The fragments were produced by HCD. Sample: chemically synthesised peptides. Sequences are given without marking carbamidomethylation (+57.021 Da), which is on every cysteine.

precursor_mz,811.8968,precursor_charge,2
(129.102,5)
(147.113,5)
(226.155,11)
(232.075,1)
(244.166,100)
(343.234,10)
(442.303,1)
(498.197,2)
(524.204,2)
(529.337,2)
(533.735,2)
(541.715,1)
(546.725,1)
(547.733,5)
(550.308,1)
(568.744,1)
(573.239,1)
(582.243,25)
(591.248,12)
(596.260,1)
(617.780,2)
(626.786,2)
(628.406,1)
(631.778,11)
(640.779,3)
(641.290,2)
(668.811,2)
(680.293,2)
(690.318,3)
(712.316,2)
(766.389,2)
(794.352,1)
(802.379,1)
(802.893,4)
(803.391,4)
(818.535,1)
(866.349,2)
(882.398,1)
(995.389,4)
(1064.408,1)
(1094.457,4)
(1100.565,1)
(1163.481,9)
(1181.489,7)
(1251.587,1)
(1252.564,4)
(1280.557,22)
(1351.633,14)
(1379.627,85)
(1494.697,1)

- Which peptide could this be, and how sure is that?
  ACYERGEEVSVVPK
Certainty: confident, 99%

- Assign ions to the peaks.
  147.113 = y1 | 244.166 = y2 | 343.234 = y3 | 442.303 = y4 | 529.337 = y5 | 628.406 = y6 | 550.308 = y10^2+ | 232.075 = b2 | 866.349 = b7 | 995.389 = b8 | 498.197 = b8^2+ | 1094.457 = b9 | 547.733 = b9^2+ | 1181.489 = b10 | 591.248 = b10^2+ | 1280.557 = b11 | 640.779 = b11^2+ | 1379.627 = b12 | 690.318 = b12^2+ | 129.102 = y1-H2O | 226.155 = y2-H2O | 1163.481 = b10-H2O | 582.243 = b10-H2O^2+ | 631.778 = b11-H2O^2+ | 1252.564 = a11 | 1351.633 = a12 | 802.893 = parent-H2O^2+ | 803.391 = parent-H2O^2+ iso1

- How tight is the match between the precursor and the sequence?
  The mass error is +1.3 ppm, as the calculated m/z is 811.8958.

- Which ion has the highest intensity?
  m/z 244.166 is y2: the last 2 residues (PK), charge 1+.

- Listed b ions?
  b2, b7, b8, b9, b10, b11 and b12.

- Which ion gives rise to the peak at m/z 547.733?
  m/z: 547.733 | Ion: b9^2+ | Description: the first 9 residues (ACYERGEEV), charge 2+